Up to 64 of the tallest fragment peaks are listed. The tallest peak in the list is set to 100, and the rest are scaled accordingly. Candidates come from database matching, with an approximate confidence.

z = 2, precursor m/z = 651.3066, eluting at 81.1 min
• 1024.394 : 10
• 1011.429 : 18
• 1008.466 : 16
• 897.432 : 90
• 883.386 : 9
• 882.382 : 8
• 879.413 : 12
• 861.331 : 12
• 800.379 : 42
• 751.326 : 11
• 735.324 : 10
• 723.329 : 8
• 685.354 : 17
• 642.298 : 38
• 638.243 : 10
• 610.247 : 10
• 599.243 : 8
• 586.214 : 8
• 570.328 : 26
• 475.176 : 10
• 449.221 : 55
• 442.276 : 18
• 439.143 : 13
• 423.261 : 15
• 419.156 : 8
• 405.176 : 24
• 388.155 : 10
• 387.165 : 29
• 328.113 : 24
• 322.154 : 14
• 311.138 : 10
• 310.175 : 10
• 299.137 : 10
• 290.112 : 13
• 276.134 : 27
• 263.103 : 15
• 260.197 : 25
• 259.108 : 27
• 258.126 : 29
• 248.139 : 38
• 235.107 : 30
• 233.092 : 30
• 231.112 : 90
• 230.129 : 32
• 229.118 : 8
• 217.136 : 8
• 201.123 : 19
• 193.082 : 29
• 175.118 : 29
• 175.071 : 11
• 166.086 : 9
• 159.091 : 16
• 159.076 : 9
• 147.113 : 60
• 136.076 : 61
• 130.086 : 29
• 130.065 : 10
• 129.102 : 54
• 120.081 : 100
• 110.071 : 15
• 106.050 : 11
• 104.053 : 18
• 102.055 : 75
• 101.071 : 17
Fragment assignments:
a1	101.07
imm(E)	102.06
imm(F)	120.08
y1-H2O	129.10
y1-NH3	130.09
imm(Y)	136.08
y1	147.11
int DF-CO	235.11
a2	248.14
b2-H2O	258.13
b2-NH3	259.11
y2	260.20
int DF	263.10
b2	276.13
int FY	311.14
int PN(deam)D	328.11
b3-H2O	387.17
b3	405.18
y3	423.26
y7++	449.22
y4	570.33
b5-H2O	599.24
int PN(deam)DFY	638.24
p-H2O++	642.30
y5	685.35
int PN(deam)DFYL	751.33
y6	800.38
b7-H2O	861.33
y7	897.43
y8-H2O	1008.47
b8-H2O	1024.39
Putative IDs: {"QFEPN(deam)DFYLK": "99%"}
Modifications: deamidation on N5 | Molecular formula: C62H84N12O19 | From protein: Activity-dependent neuroprotector homeobox protein (ADNP, Q9H2P0) | Species: Homo sapiens | Precursor neutral mass: 1300.599 Da | Order not fixed by the main ion series: Q1-F2

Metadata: This one is from Homo sapiens. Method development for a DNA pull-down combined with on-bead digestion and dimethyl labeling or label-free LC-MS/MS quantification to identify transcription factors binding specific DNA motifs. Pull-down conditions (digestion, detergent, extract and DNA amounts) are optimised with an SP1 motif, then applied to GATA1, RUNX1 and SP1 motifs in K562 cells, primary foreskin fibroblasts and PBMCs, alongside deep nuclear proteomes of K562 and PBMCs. Digestion of the proteins employed trypsin. MS/MS fragmentation: HCD.